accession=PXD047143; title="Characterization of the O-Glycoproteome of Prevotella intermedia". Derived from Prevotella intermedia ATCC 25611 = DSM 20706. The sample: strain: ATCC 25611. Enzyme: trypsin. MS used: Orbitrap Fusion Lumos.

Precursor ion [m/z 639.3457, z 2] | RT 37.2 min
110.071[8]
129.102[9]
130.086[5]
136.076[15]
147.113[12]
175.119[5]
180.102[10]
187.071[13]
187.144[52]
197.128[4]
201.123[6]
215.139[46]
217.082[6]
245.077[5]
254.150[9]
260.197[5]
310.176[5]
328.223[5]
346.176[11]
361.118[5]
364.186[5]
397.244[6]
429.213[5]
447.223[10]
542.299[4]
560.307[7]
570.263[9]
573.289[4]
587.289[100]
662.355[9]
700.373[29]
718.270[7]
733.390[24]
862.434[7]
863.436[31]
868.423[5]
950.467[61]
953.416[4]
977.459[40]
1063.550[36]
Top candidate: TLLSYIPSNNR
Match probability: 99%
PTMs: none
Formula: C56H92N16O18
Theoretical neutral mass: 1276.6776 Da
Error: -0.5 ppm
Share of listed intensity explained: 67%
Bonds covered: 6 of 10
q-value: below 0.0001
Interpreted peaks:
- 587.289: y(5)
- 950.467: y(8)
- 187.144: a(2)
- 215.139: b(2)
- 1063.550: y(9)
- 863.436: y(7)
- 700.373: y(6)
- 136.076: Imm-Y
- 346.176: int LSY-H2O
- 570.263: y(5)-NH3
- 560.307: b(5)-H2O
- 397.244: b(4)-H2O
- 201.123: int LS
- 364.186: int LSY
- 175.119: y(1)
- 328.223: b(3)
- 197.128: b(2)-H2O